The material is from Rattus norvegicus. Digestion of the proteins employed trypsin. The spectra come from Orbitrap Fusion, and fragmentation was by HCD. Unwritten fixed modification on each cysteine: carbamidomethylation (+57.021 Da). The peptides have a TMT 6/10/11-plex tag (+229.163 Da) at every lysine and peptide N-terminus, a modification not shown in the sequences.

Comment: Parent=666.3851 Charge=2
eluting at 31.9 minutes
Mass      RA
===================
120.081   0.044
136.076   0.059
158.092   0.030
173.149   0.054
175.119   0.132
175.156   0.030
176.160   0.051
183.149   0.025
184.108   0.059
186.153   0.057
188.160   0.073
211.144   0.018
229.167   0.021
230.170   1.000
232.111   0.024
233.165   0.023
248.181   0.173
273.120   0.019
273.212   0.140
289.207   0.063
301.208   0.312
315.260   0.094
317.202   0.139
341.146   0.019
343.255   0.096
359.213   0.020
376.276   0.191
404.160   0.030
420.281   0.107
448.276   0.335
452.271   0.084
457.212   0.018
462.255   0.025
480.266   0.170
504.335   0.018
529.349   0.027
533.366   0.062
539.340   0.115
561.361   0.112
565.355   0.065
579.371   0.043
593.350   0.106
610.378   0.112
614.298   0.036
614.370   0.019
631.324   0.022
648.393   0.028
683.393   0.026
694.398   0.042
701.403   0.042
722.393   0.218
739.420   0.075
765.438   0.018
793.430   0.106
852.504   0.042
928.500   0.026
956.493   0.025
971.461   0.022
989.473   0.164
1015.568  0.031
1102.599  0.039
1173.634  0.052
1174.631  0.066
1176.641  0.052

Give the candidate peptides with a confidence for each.
SYLEAYK, 0.99

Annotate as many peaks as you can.
cleaved tag at 230.170 | b_4 at 722.393 | y_1 at 376.276 | b_2 at 480.266 | b_1 at 317.202 | y_2 at 539.340 | y_3 at 610.378 | b_3 at 593.350 | b_5 at 793.430 | a_2 at 452.271 | y_4 at 739.420 | a_3 at 565.355 | a_1 at 289.207 | immonium Y at 136.076 | a_4 at 694.398 | y_5 at 852.504 | y_6 at 1015.568 | a_6 at 928.500 | b_2-H2O at 462.255 | b_6 at 956.493 | a_5 at 765.438

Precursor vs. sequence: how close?
The mass error is +1.3 ppm, as the calculated m/z is 666.3842.

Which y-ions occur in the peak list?
y1, y2, y3, y4, y5 and y6.

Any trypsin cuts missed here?
Zero.